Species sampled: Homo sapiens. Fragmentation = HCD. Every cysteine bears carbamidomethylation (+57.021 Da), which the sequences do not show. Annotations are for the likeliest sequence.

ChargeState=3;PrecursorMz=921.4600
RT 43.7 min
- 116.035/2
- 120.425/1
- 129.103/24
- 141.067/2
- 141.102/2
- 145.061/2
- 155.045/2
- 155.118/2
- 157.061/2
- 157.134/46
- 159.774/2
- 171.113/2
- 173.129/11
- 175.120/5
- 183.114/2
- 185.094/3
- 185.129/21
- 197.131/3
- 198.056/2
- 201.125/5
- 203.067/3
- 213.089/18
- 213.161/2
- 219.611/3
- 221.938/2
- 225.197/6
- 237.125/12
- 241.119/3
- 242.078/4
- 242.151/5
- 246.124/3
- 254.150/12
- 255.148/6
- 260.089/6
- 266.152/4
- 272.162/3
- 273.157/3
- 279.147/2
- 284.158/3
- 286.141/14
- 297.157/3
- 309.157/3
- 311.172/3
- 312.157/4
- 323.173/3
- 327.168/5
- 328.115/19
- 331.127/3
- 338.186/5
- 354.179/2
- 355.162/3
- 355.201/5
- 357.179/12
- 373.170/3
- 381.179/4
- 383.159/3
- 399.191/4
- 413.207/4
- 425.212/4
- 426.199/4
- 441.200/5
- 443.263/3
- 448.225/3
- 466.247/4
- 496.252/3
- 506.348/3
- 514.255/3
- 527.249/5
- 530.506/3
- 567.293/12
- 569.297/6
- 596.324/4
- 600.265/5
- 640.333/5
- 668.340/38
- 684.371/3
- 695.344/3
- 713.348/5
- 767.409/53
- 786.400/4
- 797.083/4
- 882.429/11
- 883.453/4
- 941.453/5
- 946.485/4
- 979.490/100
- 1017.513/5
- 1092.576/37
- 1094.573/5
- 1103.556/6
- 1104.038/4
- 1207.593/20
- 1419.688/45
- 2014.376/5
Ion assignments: 175.120 [y1]; 338.186 [y2]; 466.247 [y3]; 567.293 [y4]; 668.340 [y5]; 767.409 [y6]; 882.429 [y7]; 979.490 [y8]; 1092.576 [y9]; 1207.593 [y10]; 1419.688 [y12]; 185.129 [b2]; 242.151 [b3]; 357.179 [b4]; 786.400 [b9]; 426.199 [b5-H2O]; 640.333 [b7-H2O]; 157.134 [a2]; 145.061 [internal GS]; 171.113 [internal LG]; 173.129 [internal SL-CO]; 183.114 [internal SL-H2O]; 185.094 [internal PD-CO]; 201.125 [internal SL]; 203.067 [internal DS]; 213.089 [internal PD]; 242.078 [internal GDS-H2O]; 255.148 [internal GSK-H2O]; 260.089 [internal GDS]; 273.157 [internal GSK]; 286.141 [internal LGD]; 312.157 [internal PDV]; 328.115 [internal PDD]; 413.207 [internal PDVT]; 441.200 [internal PDDL]; 514.255 [internal PDVTT]
Call: ALGDSLTAGN(deam)GIGSKPDDLPDVTTQYR
Estimated confidence: very strong, 99%
Share of listed intensity explained: 70% | Bond coverage: 15 of 26 | Protein's organism: Homo sapiens | Order taken from the database: A1-L2, S5-G9, N10-K15, P16-D17